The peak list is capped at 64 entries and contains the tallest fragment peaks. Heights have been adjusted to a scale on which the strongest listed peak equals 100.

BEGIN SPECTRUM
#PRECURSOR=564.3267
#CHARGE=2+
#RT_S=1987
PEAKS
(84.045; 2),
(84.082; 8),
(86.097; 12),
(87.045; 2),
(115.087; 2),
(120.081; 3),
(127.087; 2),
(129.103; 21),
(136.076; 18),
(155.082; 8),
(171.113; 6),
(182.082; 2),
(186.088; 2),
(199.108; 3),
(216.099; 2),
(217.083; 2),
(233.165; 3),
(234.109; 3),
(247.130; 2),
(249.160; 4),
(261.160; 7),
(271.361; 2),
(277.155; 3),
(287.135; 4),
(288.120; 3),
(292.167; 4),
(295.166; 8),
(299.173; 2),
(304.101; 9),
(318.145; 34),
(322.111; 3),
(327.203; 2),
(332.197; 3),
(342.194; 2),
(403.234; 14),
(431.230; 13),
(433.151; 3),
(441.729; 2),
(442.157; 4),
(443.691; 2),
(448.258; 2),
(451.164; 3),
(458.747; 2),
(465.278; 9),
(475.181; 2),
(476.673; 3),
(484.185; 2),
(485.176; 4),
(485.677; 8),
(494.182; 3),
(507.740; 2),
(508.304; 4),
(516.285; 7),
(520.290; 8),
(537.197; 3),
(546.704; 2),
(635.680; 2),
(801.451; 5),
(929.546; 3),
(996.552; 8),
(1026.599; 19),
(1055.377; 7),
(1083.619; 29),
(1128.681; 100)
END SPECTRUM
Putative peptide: TPKSKKYYL [secure, 98%]
PTMs: none | Formula: C54H86N12O14 | Calculated monoisotopic mass: 1126.6386 Da | Explained intensity: 22% | Cleavages seen: 5 of 8 | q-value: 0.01 | Protein match: Thyroid hormone receptor-associated protein 3 (THRAP3, Q9Y2W1) | Location: 874-882 | Species: Homo sapiens | Neutral mass: 1126.639 Da
Peak annotations:
84.082,immonium K-NH3
86.097,immonium L/I
136.076,immonium Y
171.113,a2+
199.108,b2+
277.155,y2-H2O+
295.166,y2+
327.203,b3+
465.278,y7++
801.451,y6+
929.546,y7+
996.552,b8+
1026.599,y8+

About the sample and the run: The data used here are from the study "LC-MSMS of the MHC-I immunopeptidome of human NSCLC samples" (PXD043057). The sample originates from Homo sapiens. No protease step here; the peptides were measured undigested. Run on orbitrap.